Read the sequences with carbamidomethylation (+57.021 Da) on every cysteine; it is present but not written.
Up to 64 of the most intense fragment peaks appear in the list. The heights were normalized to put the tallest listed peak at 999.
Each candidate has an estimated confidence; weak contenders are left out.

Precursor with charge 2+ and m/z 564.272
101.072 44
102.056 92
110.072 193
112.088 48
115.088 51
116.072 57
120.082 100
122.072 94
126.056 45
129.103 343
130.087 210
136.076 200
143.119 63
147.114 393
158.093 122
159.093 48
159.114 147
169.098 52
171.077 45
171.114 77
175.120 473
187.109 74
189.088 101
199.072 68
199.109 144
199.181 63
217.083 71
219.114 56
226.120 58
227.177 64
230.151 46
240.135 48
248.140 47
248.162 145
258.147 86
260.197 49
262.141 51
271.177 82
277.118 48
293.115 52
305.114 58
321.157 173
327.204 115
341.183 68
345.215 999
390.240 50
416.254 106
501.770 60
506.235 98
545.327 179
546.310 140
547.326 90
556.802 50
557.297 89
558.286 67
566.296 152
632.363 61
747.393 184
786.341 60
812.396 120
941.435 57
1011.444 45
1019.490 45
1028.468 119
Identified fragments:
  102.056 immonium E
  110.072 immonium H
  129.103 y1-H2O
  130.087 y1-NH3
  147.114 y1
  159.114 a2
  169.098 b2-H2O
  187.109 b2
  260.197 y2
  812.396 y7
  941.435 y8
  1011.444 y9-NH3
  1028.468 y9
Best hit: VSEDDANHIK - 99%
Modifications: none | Chemical formula: C46H74N14O19 | Calculated mass: 1126.5255 Da | Intensity explained: 25% | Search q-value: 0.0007 | Precursor neutral mass: 1126.529 Da | Cleavage: one end was not made by the enzyme

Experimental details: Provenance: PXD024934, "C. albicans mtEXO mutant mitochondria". The sample material stems from Candida albicans. Conditions of this sample: material: isolated mitochondria; extract: FASP trypsin digest. Proteolysis was carried out with trypsin. Mass spectrometer LTQ Orbitrap Elite, fragmentation HCD.